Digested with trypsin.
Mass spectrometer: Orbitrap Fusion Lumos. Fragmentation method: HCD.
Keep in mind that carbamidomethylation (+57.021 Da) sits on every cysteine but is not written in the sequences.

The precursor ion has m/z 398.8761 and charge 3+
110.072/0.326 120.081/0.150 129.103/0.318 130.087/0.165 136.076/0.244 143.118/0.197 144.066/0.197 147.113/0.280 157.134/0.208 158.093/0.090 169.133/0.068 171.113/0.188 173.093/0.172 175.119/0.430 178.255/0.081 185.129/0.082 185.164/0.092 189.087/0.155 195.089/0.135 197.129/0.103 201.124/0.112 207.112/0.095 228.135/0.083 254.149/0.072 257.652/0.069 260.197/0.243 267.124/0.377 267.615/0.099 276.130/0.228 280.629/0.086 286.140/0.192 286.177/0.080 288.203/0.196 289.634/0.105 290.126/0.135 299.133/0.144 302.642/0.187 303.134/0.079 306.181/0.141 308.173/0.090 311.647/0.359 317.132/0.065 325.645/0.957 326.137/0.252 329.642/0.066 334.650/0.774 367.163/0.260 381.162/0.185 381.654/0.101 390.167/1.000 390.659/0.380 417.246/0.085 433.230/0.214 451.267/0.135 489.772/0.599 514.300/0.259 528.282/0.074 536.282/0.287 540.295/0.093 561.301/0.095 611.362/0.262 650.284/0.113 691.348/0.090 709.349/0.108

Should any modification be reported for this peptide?
No reportable modification.

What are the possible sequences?
DTLREEYIR - 0.99

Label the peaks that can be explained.
489.772 → y7^2
175.119 → y1
136.076 → Y immonium
433.230 → y6^2
288.203 → y2
189.087 → a2
451.267 → y3
709.349 → y5
540.295 → y8^2
158.093 → y1-NH3

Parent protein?
Histone deacetylase superfamily (Moth_0989, Q2RJT5), residues 335 to 343 (other genes whose proteins hold it: 1).

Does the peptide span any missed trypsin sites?
1 skipped, after R4.